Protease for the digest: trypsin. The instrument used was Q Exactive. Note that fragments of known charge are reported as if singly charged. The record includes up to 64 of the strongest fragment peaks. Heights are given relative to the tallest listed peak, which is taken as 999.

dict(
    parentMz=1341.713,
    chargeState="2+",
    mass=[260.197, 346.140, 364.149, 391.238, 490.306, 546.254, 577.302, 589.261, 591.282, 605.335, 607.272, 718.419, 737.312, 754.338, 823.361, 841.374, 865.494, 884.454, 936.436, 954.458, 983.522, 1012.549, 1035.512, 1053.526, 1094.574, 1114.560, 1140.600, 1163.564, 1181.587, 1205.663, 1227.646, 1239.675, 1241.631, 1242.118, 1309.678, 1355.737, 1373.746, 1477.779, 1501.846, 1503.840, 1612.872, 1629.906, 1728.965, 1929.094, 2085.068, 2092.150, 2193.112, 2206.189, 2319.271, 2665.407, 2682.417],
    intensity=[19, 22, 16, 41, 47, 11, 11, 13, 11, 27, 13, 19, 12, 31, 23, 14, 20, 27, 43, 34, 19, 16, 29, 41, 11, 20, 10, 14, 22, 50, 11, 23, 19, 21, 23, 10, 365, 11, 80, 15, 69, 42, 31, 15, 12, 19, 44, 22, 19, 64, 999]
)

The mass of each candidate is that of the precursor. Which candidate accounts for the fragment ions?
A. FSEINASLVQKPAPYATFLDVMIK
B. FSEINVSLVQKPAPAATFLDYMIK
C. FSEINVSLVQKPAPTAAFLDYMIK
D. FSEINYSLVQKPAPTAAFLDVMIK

FSEINYSLVQKPAPTAAFLDVMIK, candidate D.

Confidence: almost certain, 99%
Fragment annotation: 260.197 [y2], 346.140 [b3-18], 364.149 [b3], 391.238 [y3], 490.306 [y4], 591.282 [b5], 605.335 [y5], 718.419 [y6], 737.312 [b6-17], 754.338 [b6], 823.361 [b7-18], 841.374 [b7], 865.494 [y7], 936.436 [b8-18], 954.458 [b8], 1035.512 [b9-18], 1053.526 [b9], 1163.564 [b10-18], 1181.587 [b10], 1205.663 [y11], 1309.678 [b11], 1355.737 [y13-18], 1373.746 [y13], 1477.779 [b13], 1501.846 [y14], 1612.872 [y15-17], 1629.906 [y15], 1728.965 [y16], 1929.094 [y18], 2092.150 [y19], 2193.112 [b20], 2206.189 [y20], 2319.271 [y21], 2682.417 [precursor]